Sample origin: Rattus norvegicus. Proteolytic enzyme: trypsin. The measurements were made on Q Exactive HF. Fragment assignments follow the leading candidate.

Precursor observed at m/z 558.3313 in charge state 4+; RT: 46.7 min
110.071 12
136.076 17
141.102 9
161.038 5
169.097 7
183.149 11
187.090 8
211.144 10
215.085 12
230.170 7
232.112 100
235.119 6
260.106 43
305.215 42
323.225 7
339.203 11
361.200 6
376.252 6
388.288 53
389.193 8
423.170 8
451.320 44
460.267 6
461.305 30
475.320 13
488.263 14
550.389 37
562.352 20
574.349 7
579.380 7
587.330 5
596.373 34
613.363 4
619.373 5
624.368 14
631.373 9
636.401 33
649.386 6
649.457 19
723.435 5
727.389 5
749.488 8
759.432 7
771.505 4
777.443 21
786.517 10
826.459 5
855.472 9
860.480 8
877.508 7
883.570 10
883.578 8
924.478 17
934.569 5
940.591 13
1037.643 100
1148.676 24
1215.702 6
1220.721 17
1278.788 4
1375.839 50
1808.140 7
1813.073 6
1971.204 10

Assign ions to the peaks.
110.07,immonium H
136.08,immonium Y
183.15,PL-CO internal
211.14,PL internal
232.11,a(2)
235.12,PH internal
260.11,b(2)
305.22,intact tag
339.20,PLQ internal
389.19,PGPH internal
423.17,b(3)
451.32,y(1)
488.26,PGPHV internal
550.39,y(2)
587.33,PGPHVV internal
596.37,YK(tmtpro) internal
649.46,y(3)
771.51,K(tmtpro)PLQ internal
786.52,y(4)
855.47,b(4)
883.57,y(5)
940.59,y(6)
1037.64,y(7)
1148.68,y(8)-NH3
1278.79,y(9)
1375.84,y(10)
1808.14,y(11)
1971.20,y(12)

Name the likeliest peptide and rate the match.
C(cam)VYK(tmtpro)PLQPGPHVVK(tmtpro)
Confidence: 99%

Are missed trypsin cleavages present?
No missed cleavages.

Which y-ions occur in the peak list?
y1, y2, y3, y4, y5, y6, y7, y9, y10, y11 and y12.